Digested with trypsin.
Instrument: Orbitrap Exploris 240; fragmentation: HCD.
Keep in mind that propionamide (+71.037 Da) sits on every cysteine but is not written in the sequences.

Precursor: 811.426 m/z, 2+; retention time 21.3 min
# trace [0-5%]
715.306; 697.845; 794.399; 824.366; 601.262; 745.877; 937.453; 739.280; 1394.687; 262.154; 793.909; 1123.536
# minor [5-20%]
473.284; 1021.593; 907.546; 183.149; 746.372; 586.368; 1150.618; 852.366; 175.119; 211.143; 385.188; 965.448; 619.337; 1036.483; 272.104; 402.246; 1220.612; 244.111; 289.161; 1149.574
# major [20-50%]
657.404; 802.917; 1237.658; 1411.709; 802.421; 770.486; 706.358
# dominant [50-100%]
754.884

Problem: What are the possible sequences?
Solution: LPCSENHLALALNR (prob. 0.99)

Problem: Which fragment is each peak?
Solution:
| m/z | ion |
|---|---|
| 175.119 | y1 |
| 183.149 | a2 |
| 211.143 | b2 |
| 244.111 | PC-CO internal |
| 272.104 | PC internal |
| 289.161 | y2 |
| 385.188 | b3 |
| 402.246 | y3 |
| 473.284 | y4 |
| 586.368 | y5 |
| 601.262 | b5 |
| 619.337 | y11^2 |
| 657.404 | y6 |
| 697.845 | y12-NH3^2 |
| 706.358 | y12^2 |
| 715.306 | b6 |
| 739.280 | PCSENH internal |
| 745.877 | y13-H2O^2 |
| 746.372 | y13-NH3^2 |
| 754.884 | y13^2 |
| 770.486 | y7 |
| 802.421 | parent-H2O^2 |
| 802.917 | parent-NH3^2 |
| 824.366 | a7 |
| 852.366 | b7 |
| 907.546 | y8 |
| 937.453 | a8 |
| 965.448 | b8 |
| 1021.593 | y9 |
| 1036.483 | b9 |
| 1149.574 | b10 |
| 1220.612 | b11 |
| 1237.658 | y11 |
| 1394.687 | y12-NH3 |
| 1411.709 | y12 |

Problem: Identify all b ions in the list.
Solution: b2, b3, b5, b6, b7, b8, b9, b10 and b11.

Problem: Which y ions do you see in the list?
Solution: y1, y2, y3, y4, y5, y6, y7, y8, y9, y11, y12 and y13.

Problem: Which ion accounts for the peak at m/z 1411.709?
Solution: m/z 1411.709: y12, the last 12 residues (CSENHLALALNR), charge 1+.

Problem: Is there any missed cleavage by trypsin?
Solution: None present.